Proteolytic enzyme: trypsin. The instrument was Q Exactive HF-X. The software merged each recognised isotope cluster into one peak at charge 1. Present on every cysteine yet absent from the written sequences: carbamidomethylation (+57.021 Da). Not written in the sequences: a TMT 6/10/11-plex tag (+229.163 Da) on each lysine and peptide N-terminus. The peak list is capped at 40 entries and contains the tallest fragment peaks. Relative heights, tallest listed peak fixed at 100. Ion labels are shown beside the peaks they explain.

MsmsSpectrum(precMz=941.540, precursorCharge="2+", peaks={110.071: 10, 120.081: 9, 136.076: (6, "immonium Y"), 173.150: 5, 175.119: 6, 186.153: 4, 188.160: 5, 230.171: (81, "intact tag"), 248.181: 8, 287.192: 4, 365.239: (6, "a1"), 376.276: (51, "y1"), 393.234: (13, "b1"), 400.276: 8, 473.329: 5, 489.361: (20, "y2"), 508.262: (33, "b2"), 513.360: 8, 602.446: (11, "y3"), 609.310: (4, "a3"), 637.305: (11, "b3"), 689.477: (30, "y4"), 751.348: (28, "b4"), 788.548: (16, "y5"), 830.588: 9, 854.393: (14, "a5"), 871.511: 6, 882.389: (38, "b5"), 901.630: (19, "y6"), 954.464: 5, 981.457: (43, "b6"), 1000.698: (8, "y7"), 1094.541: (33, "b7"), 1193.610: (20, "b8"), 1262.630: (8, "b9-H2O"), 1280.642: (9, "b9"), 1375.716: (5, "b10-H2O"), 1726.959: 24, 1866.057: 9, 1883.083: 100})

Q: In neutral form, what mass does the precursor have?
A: Neutral mass: 1881.065 Da; formula: (m/z − 1.00728) × 2.

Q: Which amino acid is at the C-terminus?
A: K, lysine.

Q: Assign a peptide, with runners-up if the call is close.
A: YDENMVLVSLLK 99%

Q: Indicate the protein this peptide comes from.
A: Ubiquitin-like modifier-activating enzyme ATG7 (ATG7, O95352), residues 203 to 214.

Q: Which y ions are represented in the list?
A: y1, y2, y3, y4, y5, y6 and y7.

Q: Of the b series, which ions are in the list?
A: b1, b2, b3, b4, b5, b6, b7, b8 and b9.